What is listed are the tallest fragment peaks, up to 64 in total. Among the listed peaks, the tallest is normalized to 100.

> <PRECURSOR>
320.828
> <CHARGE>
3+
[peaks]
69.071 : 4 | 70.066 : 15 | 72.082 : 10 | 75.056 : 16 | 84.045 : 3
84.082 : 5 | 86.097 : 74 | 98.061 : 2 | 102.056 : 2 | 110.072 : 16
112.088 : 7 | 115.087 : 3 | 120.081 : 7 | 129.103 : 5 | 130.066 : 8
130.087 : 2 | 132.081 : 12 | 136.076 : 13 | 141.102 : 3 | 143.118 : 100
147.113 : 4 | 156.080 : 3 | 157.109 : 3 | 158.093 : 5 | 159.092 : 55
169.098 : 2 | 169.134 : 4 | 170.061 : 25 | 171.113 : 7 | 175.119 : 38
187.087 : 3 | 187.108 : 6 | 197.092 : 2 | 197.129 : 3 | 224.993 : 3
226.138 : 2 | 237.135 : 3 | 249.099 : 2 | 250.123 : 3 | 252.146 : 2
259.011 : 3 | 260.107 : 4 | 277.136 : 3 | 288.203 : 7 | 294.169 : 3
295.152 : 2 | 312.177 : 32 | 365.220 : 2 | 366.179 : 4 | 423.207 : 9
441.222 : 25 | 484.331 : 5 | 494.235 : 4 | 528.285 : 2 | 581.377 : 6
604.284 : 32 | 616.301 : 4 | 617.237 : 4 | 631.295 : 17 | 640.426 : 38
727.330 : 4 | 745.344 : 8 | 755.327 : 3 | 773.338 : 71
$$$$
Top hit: GIWYEHR
Reliability: confident
Mods: none; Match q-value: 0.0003; From protein: Isocitrate dehydrogenase [NADP] (SMACR_06282, A0A8S8ZWI8); Protein positions: 294-300; Organism: Sordaria macrospora; Measured neutral mass: 959.462 Da
Ion assignments: 84.045: imm(E-H2O); 86.097: imm(L/I); 102.056: imm(E); 110.072: imm(H); 112.088: imm(R-NH3); 136.076: imm(Y); 143.118: a(2); 157.109: y(1)-H2O; 158.093: y(1)-NH3; 159.092: imm(W); 171.113: b(2); 175.119: y(1); 294.169: y(2)-H2O; 295.152: y(2)-NH3; 312.177: y(2); 423.207: y(3)-H2O; 441.222: y(3); 604.284: y(4); 631.295: b(5)-H2O; 773.338: y(5)-NH3

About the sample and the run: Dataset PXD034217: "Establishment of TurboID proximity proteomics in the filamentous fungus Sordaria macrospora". Origin (species): Sordaria macrospora. Recorded for this sample: material: mycelium; medium: Sordaria Westergaard's medium with 50 nM biotin and 40 mg/L arginine; time: 4 days growth; treatment: biotin boost 10 µM, 30 min; extract: biotin affinity purification (Strep-Tactin). Digest: trypsin. The experiment used Q Exactive HF as its mass spectrometer. Peaks come from MaxQuant's processed lists, in which most multiply charged fragments are given as 1+.